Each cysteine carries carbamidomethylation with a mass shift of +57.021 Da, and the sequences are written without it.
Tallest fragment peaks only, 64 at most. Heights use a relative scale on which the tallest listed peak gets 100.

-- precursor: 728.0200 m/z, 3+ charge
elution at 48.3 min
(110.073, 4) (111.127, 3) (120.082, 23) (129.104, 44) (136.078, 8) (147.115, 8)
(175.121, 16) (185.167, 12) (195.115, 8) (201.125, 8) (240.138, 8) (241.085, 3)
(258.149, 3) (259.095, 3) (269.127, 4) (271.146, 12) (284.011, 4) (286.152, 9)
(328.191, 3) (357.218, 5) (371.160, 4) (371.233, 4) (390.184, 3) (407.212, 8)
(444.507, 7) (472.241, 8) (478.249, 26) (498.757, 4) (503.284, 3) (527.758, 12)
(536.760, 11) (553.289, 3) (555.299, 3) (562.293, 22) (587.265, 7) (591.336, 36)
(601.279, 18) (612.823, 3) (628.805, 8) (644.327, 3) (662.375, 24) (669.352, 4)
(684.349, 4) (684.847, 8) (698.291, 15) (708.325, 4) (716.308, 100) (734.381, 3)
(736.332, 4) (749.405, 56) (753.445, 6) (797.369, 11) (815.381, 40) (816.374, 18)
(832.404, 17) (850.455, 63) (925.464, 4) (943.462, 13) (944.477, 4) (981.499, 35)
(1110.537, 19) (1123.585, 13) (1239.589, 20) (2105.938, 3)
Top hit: ERWEDVKEEMTSALATMR - very strong
Chemical formula: C91H148N26O32S2
Calculated mass: 2181.0194 Da
Error: +8.6 ppm
Backbone bonds with an ion: 14 of 17
Taxon: Homo sapiens
Measured neutral mass: 2181.038 Da
Peak identities:
| m/z | ion |
|---|---|
| 175.121 | y1 |
| 240.138 | internal KE-H2O |
| 241.085 | internal EE-H2O |
| 258.149 | internal KE |
| 259.095 | internal EE |
| 269.127 | b2-NH3 |
| 286.152 | b2 |
| 357.218 | internal VKE |
| 390.184 | y3-NH3 |
| 407.212 | y3 |
| 472.241 | b7++ |
| 478.249 | y4 |
| 527.758 | b8-H2O++ |
| 536.760 | b8++ |
| 587.265 | internal RWED |
| 591.336 | y5 |
| 601.279 | b4 |
| 662.375 | y6 |
| 684.349 | y12++ |
| 698.291 | b5-H2O |
| 708.325 | b11-H2O++ |
| 716.308 | b5 |
| 749.405 | y7 |
| 797.369 | b6-H2O |
| 815.381 | b6 |
| 850.455 | y8 |
| 925.464 | b7-H2O |
| 943.462 | b7 |
| 981.499 | y9 |
| 1110.537 | y10 |
| 1239.589 | y11 |

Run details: Sample: Homo sapiens. Protease: trypsin. Fragmentation type: HCD.